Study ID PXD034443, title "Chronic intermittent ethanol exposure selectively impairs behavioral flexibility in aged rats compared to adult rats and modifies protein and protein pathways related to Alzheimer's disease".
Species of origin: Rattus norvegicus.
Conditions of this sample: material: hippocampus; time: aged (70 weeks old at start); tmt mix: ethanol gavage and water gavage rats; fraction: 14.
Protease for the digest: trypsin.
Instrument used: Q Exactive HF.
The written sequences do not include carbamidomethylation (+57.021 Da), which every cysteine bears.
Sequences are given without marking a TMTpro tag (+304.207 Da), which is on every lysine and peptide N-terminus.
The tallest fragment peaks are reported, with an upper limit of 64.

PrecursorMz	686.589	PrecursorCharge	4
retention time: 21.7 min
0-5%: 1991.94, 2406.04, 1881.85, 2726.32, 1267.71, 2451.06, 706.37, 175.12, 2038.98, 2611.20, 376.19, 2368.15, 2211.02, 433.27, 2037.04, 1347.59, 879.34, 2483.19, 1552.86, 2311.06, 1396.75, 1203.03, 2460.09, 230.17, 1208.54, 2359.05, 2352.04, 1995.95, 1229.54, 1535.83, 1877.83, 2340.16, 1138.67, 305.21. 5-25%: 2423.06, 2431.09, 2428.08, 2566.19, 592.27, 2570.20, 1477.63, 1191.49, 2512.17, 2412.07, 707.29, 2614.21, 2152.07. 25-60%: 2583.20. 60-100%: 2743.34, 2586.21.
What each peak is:
y_1 +R	175.12
y_3 +NS	376.19
y_5 +SE	592.27
y_6 +D	707.29
y_8 +GD	879.34
y_11 +PSQ	1191.49
y_12 +R	1347.59
y_18	2311.06
b_1 +Q	433.27
b_4 +ASD	706.37
b_5 +K	1138.67
b_6 +E	1267.71
b_7 +E	1396.75
b_8 +R	1552.86
b_13	2037.04
b_14 +D	2152.07
b_16 +SE	2368.15
b_8-NH3	1535.83
a_16	2340.16
p	2743.34
cleaved tag	305.21
Interpretation: QASDKEERPSQGDDSENSR [probable, 90%]
Chemical formula: C97[13C]14H181N31[15N]4O45; Intensity explained: 40%; Cleavages seen: 11 of 18; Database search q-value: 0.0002